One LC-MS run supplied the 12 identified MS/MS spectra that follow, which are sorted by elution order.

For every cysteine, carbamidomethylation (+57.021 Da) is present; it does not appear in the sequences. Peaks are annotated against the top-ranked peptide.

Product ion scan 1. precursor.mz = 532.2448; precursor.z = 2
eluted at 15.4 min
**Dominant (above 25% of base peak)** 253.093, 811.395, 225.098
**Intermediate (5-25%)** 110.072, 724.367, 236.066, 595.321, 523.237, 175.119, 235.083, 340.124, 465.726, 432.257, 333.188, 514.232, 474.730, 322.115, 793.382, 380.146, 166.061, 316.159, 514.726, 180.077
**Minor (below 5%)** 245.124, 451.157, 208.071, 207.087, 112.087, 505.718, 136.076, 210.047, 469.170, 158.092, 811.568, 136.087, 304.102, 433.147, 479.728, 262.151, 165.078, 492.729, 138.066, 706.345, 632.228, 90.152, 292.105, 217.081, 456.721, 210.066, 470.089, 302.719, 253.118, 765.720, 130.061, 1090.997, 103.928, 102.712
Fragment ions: 175.119 = y1 +R; 262.151 = y2 +S; 333.188 = y3 +A; 432.257 = y4 +V; 595.321 = y5 +Y; 724.367 = y6 +E; 811.395 = y7 +S; 474.730 = y8^2 +H; 253.093 = b2 +DH; 340.124 = b3 +S; 469.170 = b4 +E; 632.228 = b5 +Y; 158.092 = y1-NH3; 245.124 = y2-NH3; 316.159 = y3-NH3; 706.345 = y6-H2O; 793.382 = y7-H2O; 465.726 = y8-H2O^2; 322.115 = b3-H2O; 451.157 = b4-H2O; 225.098 = a2; 523.237 = p-H2O^2; 217.081 = int. SE; 380.146 = int. SEY; 110.072 = imm. H; 112.087 = imm. R-NH3; 136.076 = imm. Y
Call: DHSEYVASR
Confidence in the match: 0.99
Precursor error: +1.9 ppm
Protein's organism: Caenorhabditis elegans

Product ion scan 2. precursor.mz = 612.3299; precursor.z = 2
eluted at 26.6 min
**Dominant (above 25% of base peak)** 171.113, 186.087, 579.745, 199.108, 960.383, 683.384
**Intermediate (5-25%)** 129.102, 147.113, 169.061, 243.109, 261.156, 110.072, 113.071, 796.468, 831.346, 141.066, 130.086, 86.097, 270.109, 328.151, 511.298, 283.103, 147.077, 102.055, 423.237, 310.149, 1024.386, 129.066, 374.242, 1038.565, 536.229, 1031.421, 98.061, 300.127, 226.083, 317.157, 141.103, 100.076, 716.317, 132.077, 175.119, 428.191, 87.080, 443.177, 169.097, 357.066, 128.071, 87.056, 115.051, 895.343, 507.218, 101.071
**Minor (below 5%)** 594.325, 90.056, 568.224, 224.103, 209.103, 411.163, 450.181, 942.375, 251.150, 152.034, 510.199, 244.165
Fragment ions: 147.113 = y1 +K; 261.156 = y2 +N; 374.242 = y3 +L; 511.298 = y4 +H; 683.384 = y6 +AT; 796.468 = y7 +I; 1038.565 = y9 +NQ; 186.087 = b2 +GQ; 300.127 = b3 +N; 428.191 = b4 +Q; 129.102 = y1-H2O; 130.086 = y1-NH3; 169.061 = b2-NH3; 283.103 = b3-NH3; 411.163 = b4-NH3; 310.149 = int. ATH; 423.237 = int. IATH; 86.097 = imm. L/I; 87.056 = imm. N; 101.071 = imm. Q; 110.072 = imm. H
Call: GQNQIATHLNK
Confidence in the match: 0.99
Precursor error: +2.8 ppm
Protein's organism: Caenorhabditis elegans

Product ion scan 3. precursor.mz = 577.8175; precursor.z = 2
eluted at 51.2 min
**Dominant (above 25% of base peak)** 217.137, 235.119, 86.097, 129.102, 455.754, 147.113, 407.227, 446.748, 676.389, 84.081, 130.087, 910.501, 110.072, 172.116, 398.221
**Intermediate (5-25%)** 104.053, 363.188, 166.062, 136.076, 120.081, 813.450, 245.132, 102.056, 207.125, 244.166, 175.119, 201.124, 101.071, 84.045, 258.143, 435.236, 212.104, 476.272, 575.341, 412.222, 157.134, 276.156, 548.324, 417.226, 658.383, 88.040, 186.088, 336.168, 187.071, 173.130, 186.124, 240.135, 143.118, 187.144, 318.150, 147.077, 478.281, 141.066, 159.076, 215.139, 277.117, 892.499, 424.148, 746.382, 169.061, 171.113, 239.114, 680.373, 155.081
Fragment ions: 147.113 = y1 +K; 276.156 = y2 +E; 363.188 = y3 +S; 476.272 = y4 +I; 575.341 = y5 +V; 676.389 = y6 +T; 813.450 = y7 +H; 407.227 = y7^2; 910.501 = y8 +P; 455.754 = y8^2; 245.132 = b2 +ML; 129.102 = y1-H2O; 130.087 = y1-NH3; 258.143 = y2-H2O; 658.383 = y6-H2O; 398.221 = y7-H2O^2; 446.748 = y8-H2O^2; 217.137 = a2; 173.130 = int. TV-CO; 201.124 = int. TV; 207.125 = int. PH-CO; 235.119 = int. PH; 239.114 = int. HT; 336.168 = int. PHT; 435.236 = int. PHTV; 548.324 = int. PHTVI; 84.045 = imm. E-H2O; 84.081 = imm. K-NH3; 86.097 = imm. L/I; 102.056 = imm. E; 104.053 = imm. M; 110.072 = imm. H
Call: MLPHTVISEK
Confidence in the match: 0.99
Precursor error: +3.4 ppm
Protein's organism: Caenorhabditis elegans

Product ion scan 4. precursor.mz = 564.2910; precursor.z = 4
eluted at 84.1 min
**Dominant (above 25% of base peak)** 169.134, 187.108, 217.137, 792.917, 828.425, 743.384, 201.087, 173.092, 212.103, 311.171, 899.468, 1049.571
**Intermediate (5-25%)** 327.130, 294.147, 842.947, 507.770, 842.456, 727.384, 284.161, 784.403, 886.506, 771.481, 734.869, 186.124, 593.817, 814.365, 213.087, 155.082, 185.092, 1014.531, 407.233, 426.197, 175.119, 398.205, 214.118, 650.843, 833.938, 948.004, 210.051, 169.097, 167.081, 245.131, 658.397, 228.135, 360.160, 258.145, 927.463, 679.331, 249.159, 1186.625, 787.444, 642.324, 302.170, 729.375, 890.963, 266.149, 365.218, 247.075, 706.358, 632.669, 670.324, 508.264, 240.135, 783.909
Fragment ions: 658.397 = y6; 771.481 = y7 +I; 886.506 = y8 +D; 1049.571 = y9 +Y; 1186.625 = y10 +H; 593.817 = y10^2; 650.843 = y11^2 +N; 743.384 = y13^2 +GQ; 792.917 = y14^2 +V; 842.456 = y15^2 +V; 899.468 = y16^2 +N; 948.004 = y17^2 +P; 245.131 = b2 +IM; 360.160 = b3 +D; 670.324 = b6 +PNV; 258.145 = y2-NH3; 642.324 = y11-NH3^2; 706.358 = y12-NH3^2; 734.869 = y13-NH3^2; 783.909 = y14-H2O^2; 784.403 = y14-NH3^2; 833.938 = y15-NH3^2; 890.963 = y16-NH3^2; 217.137 = a2; 311.171 = int. PNV; 327.130 = int. DPN; 426.197 = int. DPNV
Call: IMDPNVVGQNHYDIARGVQK
Confidence in the match: 0.99
Precursor error: +1.1 ppm
Protein's organism: Caenorhabditis elegans

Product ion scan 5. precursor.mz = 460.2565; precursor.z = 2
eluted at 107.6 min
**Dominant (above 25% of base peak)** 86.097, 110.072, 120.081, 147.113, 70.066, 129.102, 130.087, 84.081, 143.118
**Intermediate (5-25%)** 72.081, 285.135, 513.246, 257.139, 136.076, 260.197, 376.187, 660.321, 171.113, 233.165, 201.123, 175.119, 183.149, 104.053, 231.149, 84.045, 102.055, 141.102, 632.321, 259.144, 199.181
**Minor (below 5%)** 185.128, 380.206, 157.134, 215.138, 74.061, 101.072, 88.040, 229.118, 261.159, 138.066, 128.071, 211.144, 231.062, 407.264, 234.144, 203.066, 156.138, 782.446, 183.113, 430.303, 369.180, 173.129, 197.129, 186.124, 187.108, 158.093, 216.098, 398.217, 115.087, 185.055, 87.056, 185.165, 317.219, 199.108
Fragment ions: 147.113 = y1 +K; 260.197 = y2 +I; 407.264 = y3 +F; 782.446 = y6 +FLD; 285.135 = b2 +HF; 398.217 = b3 +L; 513.246 = b4 +D; 129.102 = y1-H2O; 130.087 = y1-NH3; 380.206 = b3-H2O; 257.139 = a2; 201.123 = int. LD-CO; 229.118 = int. LD; 233.165 = int. FL-CO; 261.159 = int. FL; 376.187 = int. FLD; 84.081 = imm. K-NH3; 86.097 = imm. L/I; 88.040 = imm. D; 110.072 = imm. H; 120.081 = imm. F
Call: HFLDFIK
Confidence in the match: 0.99
Precursor error: +2.3 ppm

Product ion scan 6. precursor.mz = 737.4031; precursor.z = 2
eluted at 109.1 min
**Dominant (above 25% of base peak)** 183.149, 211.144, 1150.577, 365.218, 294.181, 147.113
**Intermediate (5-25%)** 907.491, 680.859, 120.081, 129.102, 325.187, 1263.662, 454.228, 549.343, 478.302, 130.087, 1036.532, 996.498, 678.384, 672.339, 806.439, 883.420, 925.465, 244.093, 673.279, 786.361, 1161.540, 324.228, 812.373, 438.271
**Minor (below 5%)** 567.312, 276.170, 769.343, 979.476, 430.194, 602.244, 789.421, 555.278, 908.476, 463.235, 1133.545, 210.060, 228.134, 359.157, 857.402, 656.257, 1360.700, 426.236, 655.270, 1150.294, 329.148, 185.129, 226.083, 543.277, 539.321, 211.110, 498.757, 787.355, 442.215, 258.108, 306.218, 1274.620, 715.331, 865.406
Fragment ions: 147.113 = y1 +K; 294.181 = y2 +F; 365.218 = y3 +A; 478.302 = y4 +I; 549.343 = y5 +A; 678.384 = y6 +E; 806.439 = y7 +Q; 907.491 = y8 +T; 1036.532 = y9 +E; 1150.577 = y10 +N; 1263.662 = y11 +I; 1360.700 = y12 +P; 680.859 = y12^2; 211.144 = b2 +LP; 324.228 = b3 +I; 438.271 = b4 +N; 567.312 = b5 +E; 925.465 = b8 +TQE; 996.498 = b9 +A; 129.102 = y1-H2O; 130.087 = y1-NH3; 276.170 = y2-H2O; 789.421 = y7-NH3; 1133.545 = y10-NH3; 672.339 = y12-NH3^2; 306.218 = b3-H2O; 979.476 = b9-NH3; 183.149 = a2; 539.321 = a5; 185.129 = int. AI; 226.083 = int. NE-H2O; 228.134 = int. IN; 244.093 = int. NE; 258.108 = int. QE; 325.187 = int. PIN; 329.148 = int. QEA; 359.157 = int. ETQ; 430.194 = int. TQEA; 454.228 = int. PINE; 555.278 = int. PINET; 120.081 = imm. F
Call: LPINETQEAIAFK
Confidence in the match: 0.99
Precursor error: +2.8 ppm
Protein's organism: Caenorhabditis elegans

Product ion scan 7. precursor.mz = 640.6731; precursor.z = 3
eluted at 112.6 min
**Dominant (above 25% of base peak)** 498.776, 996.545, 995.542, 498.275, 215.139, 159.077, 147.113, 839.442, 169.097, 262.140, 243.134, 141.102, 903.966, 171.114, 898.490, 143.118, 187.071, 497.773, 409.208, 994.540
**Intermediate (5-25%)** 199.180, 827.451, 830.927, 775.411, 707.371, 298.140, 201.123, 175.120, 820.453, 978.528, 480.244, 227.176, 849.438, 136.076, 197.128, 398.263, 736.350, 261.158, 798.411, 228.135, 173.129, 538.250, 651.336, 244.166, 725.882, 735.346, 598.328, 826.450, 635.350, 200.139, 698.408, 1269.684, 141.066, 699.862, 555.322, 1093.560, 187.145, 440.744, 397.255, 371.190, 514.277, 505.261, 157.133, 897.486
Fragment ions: 147.113 = y1 +K; 262.140 = y2 +D; 409.208 = y3 +F; 538.250 = y4 +E; 651.336 = y5 +L; 798.411 = y6 +F; 725.882 = y11^2; 775.411 = y12^2 +V; 839.442 = y13^2 +Q; 903.966 = y14^2 +E; 243.134 = b2 +IE; 371.190 = b3 +Q; 1269.684 = b10; 635.350 = b10^2; 830.927 = y13-NH3^2; 215.139 = a2; 136.076 = imm. Y
Call: IEQVVRPYHFLEFDK
Confidence in the match: 0.99
Precursor error: +1.7 ppm
Protein's organism: Caenorhabditis elegans

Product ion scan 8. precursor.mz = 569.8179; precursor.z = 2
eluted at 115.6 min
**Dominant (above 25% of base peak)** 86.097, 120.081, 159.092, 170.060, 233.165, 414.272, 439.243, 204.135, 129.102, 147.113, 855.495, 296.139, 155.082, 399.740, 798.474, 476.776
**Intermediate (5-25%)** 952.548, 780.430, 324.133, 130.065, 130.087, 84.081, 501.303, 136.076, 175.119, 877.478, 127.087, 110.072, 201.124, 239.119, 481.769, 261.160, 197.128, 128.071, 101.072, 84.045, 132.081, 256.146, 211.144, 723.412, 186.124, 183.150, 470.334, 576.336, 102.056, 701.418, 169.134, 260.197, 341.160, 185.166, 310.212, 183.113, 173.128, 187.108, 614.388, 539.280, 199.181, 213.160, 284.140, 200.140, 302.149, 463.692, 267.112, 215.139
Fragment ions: 147.113 = y1 +K; 204.135 = y2 +G; 414.272 = y4 +PL; 501.303 = y5 +S; 614.388 = y6 +L; 701.418 = y7 +S; 798.474 = y8 +P; 399.740 = y8^2; 855.495 = y9 +G; 952.548 = y10 +P; 476.776 = y10^2; 284.140 = b2 +WP; 341.160 = b3 +G; 129.102 = y1-H2O; 130.087 = y1-NH3; 186.124 = y2-H2O; 187.108 = y2-NH3; 256.146 = a2; 127.087 = int. PG-CO; 155.082 = int. PG; 173.128 = int. SL-CO; 183.113 = int. SL-H2O; 183.150 = int. PL-CO; 201.124 = int. SL; 211.144 = int. PL; 539.280 = int. PGPSLS; 84.081 = imm. K-NH3; 86.097 = imm. L/I; 159.092 = imm. W
Call: WPGPSLSPLGK
Confidence in the match: 0.99
Precursor error: +2.6 ppm
Protein's organism: Caenorhabditis elegans

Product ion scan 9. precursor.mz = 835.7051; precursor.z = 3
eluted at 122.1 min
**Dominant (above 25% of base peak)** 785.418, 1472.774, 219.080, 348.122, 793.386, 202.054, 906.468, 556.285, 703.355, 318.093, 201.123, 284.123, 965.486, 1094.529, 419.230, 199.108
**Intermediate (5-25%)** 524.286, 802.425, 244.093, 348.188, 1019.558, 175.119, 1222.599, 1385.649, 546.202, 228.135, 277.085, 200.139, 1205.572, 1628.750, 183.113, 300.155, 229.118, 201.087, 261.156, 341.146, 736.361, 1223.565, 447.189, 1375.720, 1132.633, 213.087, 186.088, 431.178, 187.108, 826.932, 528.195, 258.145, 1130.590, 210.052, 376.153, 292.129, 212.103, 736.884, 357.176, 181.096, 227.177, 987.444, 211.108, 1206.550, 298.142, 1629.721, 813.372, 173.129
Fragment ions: 261.156 = y2 +NK; 348.188 = y3 +S; 419.230 = y4 +A; 556.285 = y5 +H; 703.355 = y6 +F; 802.425 = y7 +V; 965.486 = y8 +Y; 1094.529 = y9 +E; 1222.599 = y10 +Q; 1385.649 = y11 +Y; 1628.750 = y13 +DQ; 219.080 = b2 +AM[Oxidation]; 348.122 = b3 +E; 447.189 = b4 +V; 1205.572 = y10-NH3; 284.123 = b3-CH4SO; 318.093 = int. SDD; 357.176 = int. IDQ; 376.153 = int. M[Oxidation]EV; 431.178 = int. EVSD
Call: AM[Oxidation]EVSDDIDQYQEYVFHASNK
Confidence in the match: 0.99
Precursor error: +5.3 ppm
Protein's organism: Caenorhabditis elegans
Looks chimeric with: TPPGGELIIGPDVSYR/2 at m/z 835.94, with 175.119 = y1; 199.108 = b2; 524.286 = y4; 736.361 = y6; 793.386 = y7; 906.468 = y8; 1019.558 = y9; 1132.633 = y10; 1375.720 = y13; 1472.774 = y14

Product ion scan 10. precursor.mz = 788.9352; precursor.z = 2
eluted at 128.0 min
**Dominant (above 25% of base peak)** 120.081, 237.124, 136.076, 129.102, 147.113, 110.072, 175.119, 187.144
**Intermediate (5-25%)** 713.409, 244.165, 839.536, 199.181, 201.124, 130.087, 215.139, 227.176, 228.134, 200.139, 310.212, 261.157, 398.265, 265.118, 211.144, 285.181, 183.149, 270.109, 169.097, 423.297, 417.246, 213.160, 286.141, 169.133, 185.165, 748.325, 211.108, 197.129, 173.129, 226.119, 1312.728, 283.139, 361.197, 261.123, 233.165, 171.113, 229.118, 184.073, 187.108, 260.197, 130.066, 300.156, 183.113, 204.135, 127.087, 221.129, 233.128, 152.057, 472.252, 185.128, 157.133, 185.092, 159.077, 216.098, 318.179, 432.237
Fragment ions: 147.113 = y1 +K; 261.157 = y2 +N; 318.179 = y3 +G; 417.246 = y4 +V; 839.536 = y8; 265.118 = b2 +TY; 129.102 = y1-H2O; 130.087 = y1-NH3; 237.124 = a2; 310.212 = int. PIV; 423.297 = int. IPIV; 136.076 = imm. Y
Call: TYGDTSIPIVIVGNK
Confidence in the match: 0.90
Precursor error: +3.2 ppm
Protein's organism: Caenorhabditis elegans

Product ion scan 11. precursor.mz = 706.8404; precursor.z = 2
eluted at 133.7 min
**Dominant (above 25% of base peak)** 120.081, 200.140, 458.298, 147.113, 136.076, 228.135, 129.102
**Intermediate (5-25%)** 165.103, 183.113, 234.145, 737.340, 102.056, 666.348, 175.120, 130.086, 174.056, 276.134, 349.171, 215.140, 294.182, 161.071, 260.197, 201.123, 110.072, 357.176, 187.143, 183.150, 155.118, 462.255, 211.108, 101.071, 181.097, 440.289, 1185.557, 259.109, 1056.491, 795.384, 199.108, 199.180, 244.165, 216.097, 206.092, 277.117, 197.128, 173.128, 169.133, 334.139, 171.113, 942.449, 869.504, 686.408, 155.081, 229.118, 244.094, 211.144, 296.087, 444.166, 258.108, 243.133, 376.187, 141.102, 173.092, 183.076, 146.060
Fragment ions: 147.113 = y1 +K; 234.145 = y2 +S; 349.171 = y3 +D; 462.255 = y4 +L; 666.348 = y6 +GF; 795.384 = y7 +E; 942.449 = y8 +F; 1056.491 = y9 +N; 1185.557 = y10 +E; 228.135 = b2 +NL; 357.176 = b3 +E; 129.102 = y1-H2O; 130.086 = y1-NH3; 211.108 = b2-NH3; 200.140 = a2; 201.123 = int. LD-CO; 215.140 = int. LE-CO; 216.097 = int. EN-CO; 229.118 = int. LD; 243.133 = int. LE; 244.094 = int. EN; 259.109 = int. FE-H2O; 277.117 = int. FE; 334.139 = int. FEG; 376.187 = int. FLD; 102.056 = imm. E; 120.081 = imm. F
Call: NLENFEGFLDSK
Confidence in the match: 0.99
Precursor error: +3.0 ppm
Protein's organism: Caenorhabditis elegans

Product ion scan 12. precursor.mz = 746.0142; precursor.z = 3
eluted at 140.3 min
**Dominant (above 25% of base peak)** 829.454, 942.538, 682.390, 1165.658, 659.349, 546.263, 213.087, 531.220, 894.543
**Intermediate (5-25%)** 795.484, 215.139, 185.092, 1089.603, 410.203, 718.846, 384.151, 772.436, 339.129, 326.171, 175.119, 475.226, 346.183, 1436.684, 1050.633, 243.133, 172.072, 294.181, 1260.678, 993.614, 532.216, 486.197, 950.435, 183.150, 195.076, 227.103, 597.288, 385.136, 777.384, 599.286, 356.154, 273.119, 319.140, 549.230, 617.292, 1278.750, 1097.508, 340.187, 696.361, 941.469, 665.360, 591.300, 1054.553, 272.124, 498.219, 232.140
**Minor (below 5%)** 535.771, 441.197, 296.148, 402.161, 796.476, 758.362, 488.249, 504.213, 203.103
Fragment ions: 294.181 = y2 +FK; 950.435 = y7; 1097.508 = y8 +F; 1436.684 = y11 +PEL; 718.846 = y11^2; 243.133 = b2 +LE; 597.288 = y9-NH3^2; 215.139 = a2
Call: LENNDDVPELFHENFEFK
Confidence in the match: 0.90
Precursor error: +3.9 ppm
Protein's organism: Caenorhabditis elegans
Looks chimeric with: ETGNFLGLLAENGR/2 at m/z 745.89, with 175.119 = y1; 232.140 = y2; 346.183 = y3; 402.161 = b4; 475.226 = y4; 546.263 = y5; 549.230 = b5; 659.349 = y6; 772.436 = y7; 829.454 = y8; 942.538 = y9; 1089.603 = y10

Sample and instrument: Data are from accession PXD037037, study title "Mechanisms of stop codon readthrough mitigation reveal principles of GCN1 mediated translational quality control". Organisms in this study: Caenorhabditis elegans and Homo sapiens. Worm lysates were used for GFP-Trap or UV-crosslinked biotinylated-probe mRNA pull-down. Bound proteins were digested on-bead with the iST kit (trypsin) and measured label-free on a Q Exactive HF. Proteins were digested with trypsin. MS/MS on Q Exactive HF, fragmentation by HCD.